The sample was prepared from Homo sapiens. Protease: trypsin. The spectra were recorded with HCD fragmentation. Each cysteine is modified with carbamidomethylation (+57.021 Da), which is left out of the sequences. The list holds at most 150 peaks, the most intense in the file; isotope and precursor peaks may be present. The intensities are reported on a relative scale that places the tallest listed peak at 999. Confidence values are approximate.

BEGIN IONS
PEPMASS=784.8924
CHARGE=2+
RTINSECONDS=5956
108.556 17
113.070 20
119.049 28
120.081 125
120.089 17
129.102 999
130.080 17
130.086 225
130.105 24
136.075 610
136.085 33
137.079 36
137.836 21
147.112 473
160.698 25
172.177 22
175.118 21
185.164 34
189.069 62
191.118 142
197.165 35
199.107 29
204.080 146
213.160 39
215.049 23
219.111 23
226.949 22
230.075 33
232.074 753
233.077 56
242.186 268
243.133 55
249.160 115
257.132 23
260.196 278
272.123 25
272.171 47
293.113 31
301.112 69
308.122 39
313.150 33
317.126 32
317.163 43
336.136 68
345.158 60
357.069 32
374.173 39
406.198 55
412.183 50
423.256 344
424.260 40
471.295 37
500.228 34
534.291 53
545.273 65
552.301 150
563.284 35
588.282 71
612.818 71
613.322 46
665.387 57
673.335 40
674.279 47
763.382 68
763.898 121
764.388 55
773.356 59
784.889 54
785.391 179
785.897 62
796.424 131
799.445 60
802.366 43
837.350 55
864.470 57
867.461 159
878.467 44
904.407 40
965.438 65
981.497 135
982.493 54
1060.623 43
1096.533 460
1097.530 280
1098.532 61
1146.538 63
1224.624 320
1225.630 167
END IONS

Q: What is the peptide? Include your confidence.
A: (carb)-GMLKDNAMLEYLK
Conf.: 99%

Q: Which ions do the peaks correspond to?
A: 129.102 is y1-H2O; 130.086 is y1-NH3; 130.105 is y1-H2O 13C; 136.075 is imm. Y; 137.079 is imm. Y 13C; 147.112 is y1; 204.080 is a2; 230.075 is DN internal; 232.074 is b2; 233.077 is b2 13C; 242.186 is y2-H2O; 243.133 is LE internal; 260.196 is y2; 293.113 is EY internal; 301.112 is DNA internal; 317.126 is NAM internal; 317.163 is a3; 345.158 is b3; 374.173 is MLE internal; 406.198 is LEY internal; 423.256 is y3; 424.260 is y3 13C; 534.291 is y4-H2O; 552.301 is y4; 588.282 is b5; 612.818 is y10++; 613.322 is y10++ 13C; 665.387 is y5; 773.356 is b7; 784.889 is p++; 796.424 is y6; 867.461 is y7; 904.407 is b8; 981.497 is y8; 982.493 is y8 13C; 1096.533 is y9; 1097.530 is y9 13C; 1098.532 is y9 13C2; 1224.624 is y10; 1225.630 is y10 13C

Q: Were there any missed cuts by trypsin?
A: The sequence shows 1: after K4.